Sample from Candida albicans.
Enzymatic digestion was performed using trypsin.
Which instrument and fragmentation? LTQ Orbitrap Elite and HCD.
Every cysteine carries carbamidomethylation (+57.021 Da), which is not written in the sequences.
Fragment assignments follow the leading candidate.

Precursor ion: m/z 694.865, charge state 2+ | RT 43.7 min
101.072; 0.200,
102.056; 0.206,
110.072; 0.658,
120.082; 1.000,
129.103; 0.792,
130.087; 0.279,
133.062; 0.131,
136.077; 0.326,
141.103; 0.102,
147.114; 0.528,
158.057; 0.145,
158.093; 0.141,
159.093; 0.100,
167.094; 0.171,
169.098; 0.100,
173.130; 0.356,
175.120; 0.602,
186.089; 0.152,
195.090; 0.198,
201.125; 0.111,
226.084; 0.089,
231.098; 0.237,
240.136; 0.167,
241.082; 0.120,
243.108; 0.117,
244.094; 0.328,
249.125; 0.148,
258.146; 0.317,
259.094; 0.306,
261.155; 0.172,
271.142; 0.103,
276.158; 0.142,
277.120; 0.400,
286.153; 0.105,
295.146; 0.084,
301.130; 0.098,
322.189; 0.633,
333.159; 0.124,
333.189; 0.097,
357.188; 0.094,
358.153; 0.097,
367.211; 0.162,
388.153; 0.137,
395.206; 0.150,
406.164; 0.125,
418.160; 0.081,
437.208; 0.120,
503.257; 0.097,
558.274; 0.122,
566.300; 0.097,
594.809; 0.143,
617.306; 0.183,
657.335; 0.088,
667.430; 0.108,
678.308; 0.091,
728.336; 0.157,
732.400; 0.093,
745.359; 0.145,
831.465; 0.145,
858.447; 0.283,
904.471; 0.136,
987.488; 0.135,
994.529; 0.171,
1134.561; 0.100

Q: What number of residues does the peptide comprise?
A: The peptide is 12 residues long.

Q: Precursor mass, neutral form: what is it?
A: It is 1387.715 Da, since (m/z − 1.00728) × 2 gives that value.

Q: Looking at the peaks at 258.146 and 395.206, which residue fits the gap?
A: Between the peaks lies a gap of 137.060, matching histidine (H), for which the residue mass is 137.059.

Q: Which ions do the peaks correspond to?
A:
101.072	Imm-Q
102.056	Imm-E
110.072	Imm-H
129.103	y1-18
130.087	y1-17
136.077	Imm-Y
147.114	y1
173.130	a2
201.125	b2
240.136	b3-18
258.146	b3
276.158	y2
358.153	int GHY
367.211	a4
395.206	b4
558.274	b5
566.300	y9^2
594.809	y10^2
657.335	b6
732.400	y6
831.465	y7
994.529	y8

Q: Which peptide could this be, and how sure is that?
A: SIGHYVNQTIEK, 99%